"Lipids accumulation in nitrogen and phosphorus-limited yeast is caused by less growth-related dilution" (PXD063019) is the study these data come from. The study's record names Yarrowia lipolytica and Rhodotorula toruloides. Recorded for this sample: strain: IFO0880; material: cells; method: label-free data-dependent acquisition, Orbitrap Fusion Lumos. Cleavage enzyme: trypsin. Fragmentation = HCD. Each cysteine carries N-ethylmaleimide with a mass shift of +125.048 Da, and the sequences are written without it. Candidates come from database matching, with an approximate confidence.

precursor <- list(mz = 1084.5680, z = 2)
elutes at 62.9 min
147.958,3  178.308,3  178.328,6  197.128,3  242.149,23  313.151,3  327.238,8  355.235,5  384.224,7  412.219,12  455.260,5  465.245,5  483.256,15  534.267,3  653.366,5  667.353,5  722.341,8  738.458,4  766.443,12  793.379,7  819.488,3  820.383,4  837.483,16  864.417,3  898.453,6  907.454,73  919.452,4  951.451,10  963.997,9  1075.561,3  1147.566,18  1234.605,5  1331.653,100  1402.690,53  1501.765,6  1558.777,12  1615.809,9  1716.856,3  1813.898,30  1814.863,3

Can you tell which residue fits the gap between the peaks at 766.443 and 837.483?
Delta = 71.040; match: alanine (A) (residue mass 71.037).

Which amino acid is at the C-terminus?
R, arginine.

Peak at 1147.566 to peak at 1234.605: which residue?
The gap is 87.039, which matches serine (S), residue mass 87.032.

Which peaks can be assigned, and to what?
534.267 -> y5, 722.341 -> y7, 793.379 -> y8, 864.417 -> y9, 951.451 -> y10, 1147.566 -> y12, 1234.605 -> y13, 1331.653 -> y14, 1402.690 -> y15, 1501.765 -> y16, 1558.777 -> y17, 1615.809 -> y18, 1716.856 -> y19, 1813.898 -> y20, 907.454 -> y20(2+), 963.997 -> y21(2+), 242.149 -> b3, 355.235 -> b4, 766.443 -> b9, 837.483 -> b10, 898.453 -> y20-18(2+), 327.238 -> a4, 1075.561 -> p-18(2+), 197.128 -> int. PV, 313.151 -> int. PTGG, 412.219 -> int. PTGGV, 483.256 -> int. PTGGVA

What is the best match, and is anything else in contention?
AGLLPTGGVAPSPVSAASTSNGTR
Chance of being right: 0.99

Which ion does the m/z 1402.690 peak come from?
Ion: y15. m/z: 1402.690. Corresponds to the last 15 residues (APSPVSAASTSNGTR), charge 1+.

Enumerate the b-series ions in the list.
b3, b4, b9 and b10.

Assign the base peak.
The peak at m/z 1331.653 comes from y14, that is, the last 14 residues (PSPVSAASTSNGTR), charge 1+.

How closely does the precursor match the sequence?
The mass error is -0.9 ppm, as the calculated m/z is 1084.5689.